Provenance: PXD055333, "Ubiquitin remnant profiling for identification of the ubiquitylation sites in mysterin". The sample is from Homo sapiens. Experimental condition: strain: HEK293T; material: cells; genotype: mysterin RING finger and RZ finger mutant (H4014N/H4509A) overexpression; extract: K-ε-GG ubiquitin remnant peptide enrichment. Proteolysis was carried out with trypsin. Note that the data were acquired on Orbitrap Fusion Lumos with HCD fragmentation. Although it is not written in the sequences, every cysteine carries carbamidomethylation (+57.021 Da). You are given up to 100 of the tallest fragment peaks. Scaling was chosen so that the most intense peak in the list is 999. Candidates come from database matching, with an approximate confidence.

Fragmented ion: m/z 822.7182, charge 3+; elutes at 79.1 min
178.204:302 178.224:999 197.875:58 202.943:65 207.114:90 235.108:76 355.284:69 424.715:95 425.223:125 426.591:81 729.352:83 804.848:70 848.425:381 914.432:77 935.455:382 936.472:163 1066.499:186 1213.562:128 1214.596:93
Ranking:
1. YASIEK[+114.0429]NGEFFMSPNDFVTR (90%)
Elemental formula: C110H160N28O35S | Calculated mass: 2465.1322 Da | Cleavages seen: 5 of 19 | Taxon: Homo sapiens | Observed mass: 2465.133 Da | Residues the ladder does not order: Y1-A2, S3-F10, P14-R20
Peaks accounted for: 848.425 -> y7, 424.715 -> y7^2, 935.455 -> y8, 1066.499 -> y9, 1213.562 -> y10, 235.108 -> b2, 207.114 -> a2